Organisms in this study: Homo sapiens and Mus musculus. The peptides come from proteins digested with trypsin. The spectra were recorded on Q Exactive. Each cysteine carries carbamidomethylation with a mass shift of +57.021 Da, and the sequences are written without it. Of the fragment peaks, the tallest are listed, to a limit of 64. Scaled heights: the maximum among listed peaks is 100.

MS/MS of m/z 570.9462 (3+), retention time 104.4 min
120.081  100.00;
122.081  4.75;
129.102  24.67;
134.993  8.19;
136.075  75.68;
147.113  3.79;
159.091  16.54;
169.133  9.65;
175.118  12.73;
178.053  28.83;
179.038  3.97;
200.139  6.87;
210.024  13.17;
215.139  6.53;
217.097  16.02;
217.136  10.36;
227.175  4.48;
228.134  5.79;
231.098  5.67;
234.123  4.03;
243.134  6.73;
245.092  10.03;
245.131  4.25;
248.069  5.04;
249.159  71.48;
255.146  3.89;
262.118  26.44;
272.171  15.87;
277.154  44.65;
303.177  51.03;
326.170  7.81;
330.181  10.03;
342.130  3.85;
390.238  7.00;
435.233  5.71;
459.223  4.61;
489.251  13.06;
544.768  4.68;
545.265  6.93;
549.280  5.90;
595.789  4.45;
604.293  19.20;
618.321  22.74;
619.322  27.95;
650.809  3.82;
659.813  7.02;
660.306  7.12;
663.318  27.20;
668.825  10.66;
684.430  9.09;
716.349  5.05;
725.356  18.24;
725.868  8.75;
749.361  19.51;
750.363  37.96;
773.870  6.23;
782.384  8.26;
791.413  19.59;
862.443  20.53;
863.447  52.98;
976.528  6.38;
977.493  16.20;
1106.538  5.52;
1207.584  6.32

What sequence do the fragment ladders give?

Taking the precursor at m/z 570.9462 with its charge of 3+, we get a neutral mass of 1709.817 Da.

In the y series, reading runs from the C-terminus and begins at water plus a proton (19.018):
y1 175.118: +156.100 = R
y2 272.171: +97.053 = P
y3 435.233: +163.062 = Y
y4 549.280: +114.047 = N
y5 663.318: +114.038 = N
y6 791.413: +128.095 = K
y7 977.493: +186.080 = W
y8 1106.538: +129.045 = E
y9 1207.584: +101.046 = T
From the last y ion to the intact peptide (MH+): 503.24 = an unassigned stretch

These singly charged ions give only part of the sequence: [503.24 Da]TEWKNNYPR.

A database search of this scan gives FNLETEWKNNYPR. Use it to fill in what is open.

Gap 503.24 -> FNLE (503.238)
The peptide's calculated mass is 1709.816 Da.

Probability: 99%
What each peak is: F immonium = 120.081 | Y immonium = 136.075 | W immonium = 159.091 | y_1 = 175.118 | internal NL-28 = 200.139 | internal LE-28 = 215.139 | internal NL = 228.134 | internal ET = 231.098 | a_2 = 234.123 | internal LE = 243.134 | b_2-17 = 245.092 | y_2-17 = 255.146 | b_2 = 262.118 | y_2 = 272.171 | y_3 = 435.233 | y_7(2+) = 489.251 | y_8-18(2+) = 544.768 | y_4 = 549.280 | y_9(2+) = 604.293 | y_10-18(2+) = 659.813 | y_10-17(2+) = 660.306 | y_5 = 663.318 | y_11-18(2+) = 716.349 | y_11(2+) = 725.356 | y_12-17(2+) = 773.870 | y_12(2+) = 782.384 | y_6 = 791.413 | y_7 = 977.493 | y_8 = 1106.538 | y_9 = 1207.584